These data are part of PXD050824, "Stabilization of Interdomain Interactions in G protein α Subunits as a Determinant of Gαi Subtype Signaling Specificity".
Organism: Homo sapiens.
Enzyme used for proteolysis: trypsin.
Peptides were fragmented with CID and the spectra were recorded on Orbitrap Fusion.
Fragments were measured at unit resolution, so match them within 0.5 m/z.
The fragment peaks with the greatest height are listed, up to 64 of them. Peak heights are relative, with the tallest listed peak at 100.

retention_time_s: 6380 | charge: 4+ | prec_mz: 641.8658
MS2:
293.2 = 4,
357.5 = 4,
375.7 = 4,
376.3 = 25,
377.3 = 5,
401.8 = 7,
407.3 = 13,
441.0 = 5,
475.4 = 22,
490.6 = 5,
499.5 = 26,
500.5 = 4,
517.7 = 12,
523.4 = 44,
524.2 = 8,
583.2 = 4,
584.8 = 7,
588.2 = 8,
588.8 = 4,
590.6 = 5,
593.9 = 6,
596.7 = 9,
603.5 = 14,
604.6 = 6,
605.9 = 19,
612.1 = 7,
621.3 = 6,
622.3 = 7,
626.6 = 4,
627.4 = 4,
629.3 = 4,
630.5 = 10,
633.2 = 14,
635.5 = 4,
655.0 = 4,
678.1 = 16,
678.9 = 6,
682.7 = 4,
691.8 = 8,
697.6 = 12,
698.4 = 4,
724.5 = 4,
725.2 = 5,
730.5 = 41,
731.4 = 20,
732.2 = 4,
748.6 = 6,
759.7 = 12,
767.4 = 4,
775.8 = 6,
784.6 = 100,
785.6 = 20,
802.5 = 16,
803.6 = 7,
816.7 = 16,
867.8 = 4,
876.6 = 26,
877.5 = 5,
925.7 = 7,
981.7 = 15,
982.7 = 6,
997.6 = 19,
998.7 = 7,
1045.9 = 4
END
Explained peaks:
- 376.3: y1 +K[TMT6plex]
- 475.4: y2 +V
- 603.5: y3 +Q
- 407.3: y5++ +PL
- 997.6: y7 +PS
- 499.5: y7++
- 678.1: y8++ +K[TMT6plex]
- 759.7: y9++ +Y
- 816.7: y10++ +N
- 802.5: b6
- 605.9: b9++ +MNY
- 784.6: b10++ +K[TMT6plex]
- 876.6: b12++ +PS
- 981.7: b14++ +PL
- 377.3: y1 isotope
- 604.6: y3 isotope
- 803.6: b6 isotope
- 998.7: y7 isotope
Leading candidate: [TMT6plex]-EGESVAMNYK[TMT6plex]PSPLQVK[TMT6plex]
Chance of being right: 99%
PTMs: a TMT 6/10/11-plex tag on the N-terminus, a TMT 6/10/11-plex tag on K10 and a TMT 6/10/11-plex tag on K17
Molecular formula: C106[13C]12H193N24[15N]3O33S
Calculated mass: 2563.4288 Da
Error: +2.0 ppm
Matched intensity: 49%
Bond coverage: 9 of 16
Protein's organism: Homo sapiens
Order not fixed by the main ion series: E1-A6, P11-S12, P13-L14